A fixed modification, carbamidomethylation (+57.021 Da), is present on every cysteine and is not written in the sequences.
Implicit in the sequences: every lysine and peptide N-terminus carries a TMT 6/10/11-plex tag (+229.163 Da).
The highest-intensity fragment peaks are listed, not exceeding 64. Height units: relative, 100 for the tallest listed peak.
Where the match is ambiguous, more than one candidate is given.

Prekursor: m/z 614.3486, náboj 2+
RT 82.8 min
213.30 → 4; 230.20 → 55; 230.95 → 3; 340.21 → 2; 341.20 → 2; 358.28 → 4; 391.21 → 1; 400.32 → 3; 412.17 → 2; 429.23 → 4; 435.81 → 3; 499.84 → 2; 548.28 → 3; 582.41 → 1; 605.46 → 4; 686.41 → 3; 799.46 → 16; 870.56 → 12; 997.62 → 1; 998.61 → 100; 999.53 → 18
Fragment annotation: y(2) +PN = 230.20, y(3) +Q = 358.28, y(4) +A = 429.23, b(4) = 686.41, b(5) +I = 799.46, b(6) +A = 870.56, b(7) +Q = 998.61, y(3)-H2O = 340.21, y(4)-NH3 = 412.17, precursor-H2O++ = 605.46, b(7) M+1 = 999.53
Best match: LQNTIAQPN - very strong, 99%
Molecular formula: C50[13C]4H91N14[15N]O17
Share of listed intensity explained: 90%
Bond coverage: 4 of 8
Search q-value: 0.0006
Species: Paratrimastix pyriformis
Measured neutral mass: 1226.683 Da

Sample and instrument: This one is from Paratrimastix pyriformis. Recorded for this sample: material: cells; tmt channels: differential centrifugation subcellular fractions (LOPIT). The protease used was trypsin. Acquired on Orbitrap Fusion with CID. Fragments were measured at unit resolution, so match them within 0.5 m/z.